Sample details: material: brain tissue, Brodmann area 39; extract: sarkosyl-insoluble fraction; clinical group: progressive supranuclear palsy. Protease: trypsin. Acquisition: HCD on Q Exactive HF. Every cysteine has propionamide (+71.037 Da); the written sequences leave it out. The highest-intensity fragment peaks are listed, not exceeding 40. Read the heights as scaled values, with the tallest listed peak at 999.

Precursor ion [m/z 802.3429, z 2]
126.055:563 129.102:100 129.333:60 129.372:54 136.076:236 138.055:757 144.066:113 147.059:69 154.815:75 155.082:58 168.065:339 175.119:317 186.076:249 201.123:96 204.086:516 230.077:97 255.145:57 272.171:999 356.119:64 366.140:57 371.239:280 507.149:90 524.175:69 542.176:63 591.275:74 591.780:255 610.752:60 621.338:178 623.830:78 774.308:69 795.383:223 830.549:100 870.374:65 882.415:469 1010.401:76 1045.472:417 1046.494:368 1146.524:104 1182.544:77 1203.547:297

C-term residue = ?
Arginine, i.e. R.

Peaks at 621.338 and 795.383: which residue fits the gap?
Subtraction gives 174.045, which matches the residue mass of cysteine (C) with propionamide (174.046).

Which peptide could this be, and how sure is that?
DNGNGTYSCSYVPR - 99%

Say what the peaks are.
imm. Y 136.076, y1 175.119, b2 230.077, y2-NH3 255.145, y2 272.171, y3 371.239, y5 621.338, y6 795.383, y7 882.415, y8 1045.472, y9 1146.524, y10 1203.547